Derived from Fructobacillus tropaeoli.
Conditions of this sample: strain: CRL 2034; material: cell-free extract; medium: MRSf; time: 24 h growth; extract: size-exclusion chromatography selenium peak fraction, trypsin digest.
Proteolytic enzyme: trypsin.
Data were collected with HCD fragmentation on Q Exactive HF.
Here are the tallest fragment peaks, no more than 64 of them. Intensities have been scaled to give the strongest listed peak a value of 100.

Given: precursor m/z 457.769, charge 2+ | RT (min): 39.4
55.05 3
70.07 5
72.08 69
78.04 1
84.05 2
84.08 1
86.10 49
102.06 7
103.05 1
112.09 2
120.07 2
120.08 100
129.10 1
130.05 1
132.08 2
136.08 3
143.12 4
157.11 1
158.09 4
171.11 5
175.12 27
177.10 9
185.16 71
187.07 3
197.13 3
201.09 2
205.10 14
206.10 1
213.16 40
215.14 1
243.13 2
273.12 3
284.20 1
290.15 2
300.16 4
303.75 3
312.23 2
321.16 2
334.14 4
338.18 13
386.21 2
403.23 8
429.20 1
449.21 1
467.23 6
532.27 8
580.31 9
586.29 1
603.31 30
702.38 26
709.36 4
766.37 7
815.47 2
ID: VLVAEIDR 0.99
Modifications: none | Share of listed intensity explained: 65% | Bonds covered: 7 of 7 | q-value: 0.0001 | Neutral mass: 913.523 Da | Residues whose order the peaks leave open: none
Fragment matches:
55.05 3 unknown
70.07 5 unknown
72.08 69 imm(V)
78.04 1 unknown
84.05 2 imm(E-H2O)
84.08 1 unknown
86.10 49 imm(L/I)
102.06 7 imm(E)
103.05 1 unknown
112.09 2 imm(R-NH3)
120.07 2 unknown
120.08 100 unknown
129.10 1 unknown
130.05 1 unknown
132.08 2 unknown
136.08 3 unknown
143.12 4 int(VA-CO)
157.11 1 y1-H2O
158.09 4 y1-NH3
171.11 5 int(VA)
175.12 27 y1
177.10 9 unknown
185.16 71 a2
187.07 3 unknown
197.13 3 unknown
201.09 2 int(AE)
205.10 14 unknown
206.10 1 unknown
213.16 40 b2
215.14 1 int(EI-CO)
243.13 2 int(EI)
273.12 3 y2-NH3
284.20 1 int(LVA)
290.15 2 y2
300.16 4 int(VAE)
303.75 3 unknown
312.23 2 b3
321.16 2 unknown
334.14 4 unknown
338.18 13 unknown
386.21 2 y3-NH3
403.23 8 y3
429.20 1 int(AEID)
449.21 1 unknown
467.23 6 unknown
532.27 8 y4
580.31 9 unknown
586.29 1 unknown
603.31 30 y5
702.38 26 y6
709.36 4 unknown
766.37 7 unknown
815.47 2 y7
Looks chimeric with: FGELEYR, 2+, precursor 457.22. Ions: b2 205.10, b3 334.14, y2 338.18, y3 467.23, y4 580.31, y5 709.36, y6 766.37